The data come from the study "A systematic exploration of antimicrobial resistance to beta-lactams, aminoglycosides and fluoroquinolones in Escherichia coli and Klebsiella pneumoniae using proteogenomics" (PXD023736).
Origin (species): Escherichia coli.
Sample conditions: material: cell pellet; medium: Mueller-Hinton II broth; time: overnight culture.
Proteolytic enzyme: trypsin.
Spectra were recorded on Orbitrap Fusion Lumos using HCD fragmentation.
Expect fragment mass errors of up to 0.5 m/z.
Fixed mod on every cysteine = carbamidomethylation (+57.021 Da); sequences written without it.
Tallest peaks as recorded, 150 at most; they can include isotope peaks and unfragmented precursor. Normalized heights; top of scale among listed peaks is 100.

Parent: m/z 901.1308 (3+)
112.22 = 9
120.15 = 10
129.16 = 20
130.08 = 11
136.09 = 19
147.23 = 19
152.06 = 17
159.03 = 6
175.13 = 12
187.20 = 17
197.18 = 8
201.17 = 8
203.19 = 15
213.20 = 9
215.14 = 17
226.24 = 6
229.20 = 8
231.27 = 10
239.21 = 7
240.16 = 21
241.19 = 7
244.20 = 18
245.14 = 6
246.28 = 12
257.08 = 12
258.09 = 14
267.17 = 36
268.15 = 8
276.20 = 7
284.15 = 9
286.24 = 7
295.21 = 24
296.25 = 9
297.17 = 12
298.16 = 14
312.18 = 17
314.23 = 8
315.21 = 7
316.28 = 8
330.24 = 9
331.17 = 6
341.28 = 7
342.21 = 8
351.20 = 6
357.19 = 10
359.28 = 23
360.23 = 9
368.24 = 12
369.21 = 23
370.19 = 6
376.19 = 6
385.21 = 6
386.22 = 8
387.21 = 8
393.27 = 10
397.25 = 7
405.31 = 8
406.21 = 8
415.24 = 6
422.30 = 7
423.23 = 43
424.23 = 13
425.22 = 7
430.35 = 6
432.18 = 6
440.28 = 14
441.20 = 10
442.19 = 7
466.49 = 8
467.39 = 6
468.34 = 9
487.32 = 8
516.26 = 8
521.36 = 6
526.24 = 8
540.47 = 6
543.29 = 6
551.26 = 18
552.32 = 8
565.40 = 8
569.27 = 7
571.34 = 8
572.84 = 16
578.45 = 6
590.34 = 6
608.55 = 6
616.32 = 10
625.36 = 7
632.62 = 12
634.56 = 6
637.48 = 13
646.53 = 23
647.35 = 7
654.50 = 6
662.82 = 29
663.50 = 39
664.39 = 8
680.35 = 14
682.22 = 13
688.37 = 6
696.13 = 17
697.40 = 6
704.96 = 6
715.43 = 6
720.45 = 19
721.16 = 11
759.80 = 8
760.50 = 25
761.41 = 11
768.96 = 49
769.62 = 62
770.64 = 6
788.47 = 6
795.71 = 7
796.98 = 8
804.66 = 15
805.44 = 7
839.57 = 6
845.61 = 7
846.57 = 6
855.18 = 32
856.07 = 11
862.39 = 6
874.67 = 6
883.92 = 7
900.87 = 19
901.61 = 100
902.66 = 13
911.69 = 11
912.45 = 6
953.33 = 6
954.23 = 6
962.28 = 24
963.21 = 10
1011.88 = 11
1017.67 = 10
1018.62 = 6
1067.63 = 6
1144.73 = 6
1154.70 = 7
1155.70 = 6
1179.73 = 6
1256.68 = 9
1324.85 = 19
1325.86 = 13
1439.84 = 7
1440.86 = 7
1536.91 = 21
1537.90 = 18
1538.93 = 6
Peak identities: y(1) 147.23, y(2) 246.28, y(3) 393.27, y(4) 521.36, y(6) 663.50, y(7) 760.50, y(9) 1017.67, y(10) 1154.70, y(12) 1324.85, y(12)(2+) 662.82, y(13) 1439.84, y(13)(2+) 720.45, y(14) 1536.91, y(14)(2+) 768.96, y(15)(2+) 804.66, y(16)(2+) 855.18, y(17)(2+) 911.69, y(18)(2+) 962.28, y(19)(2+) 1011.88, b(2) 295.21, b(3) 423.23, b(4) 551.26, b(5) 680.35, y(1)-H2O 129.16, y(2)-NH3 229.20, b(3)-NH3 406.21, a(2) 267.17, imm F 120.15, b(3) iso1 424.23, b(4) iso1 552.32, y(6) iso1 664.39, y(9) iso1 1018.62, y(12) iso1 1325.86, y(13) iso1 1440.86, y(14) iso1 1537.90
What it could be:
  M(+15.99)FQQEVTITAPN(+0.98)GLHTRPAAQFVK (prob. 0.90)
PTMs: oxidation on M1 and deamidation on N12; Molecular formula: C120H189N33O36S; Theoretical neutral mass: 2700.3694 Da; Precursor mass error: +0.4 ppm; Bond coverage: 19 of 23; Protein's organism: Escherichia coli; Order not fixed by the main ion series: M1-F2, G13-L14, T16-R17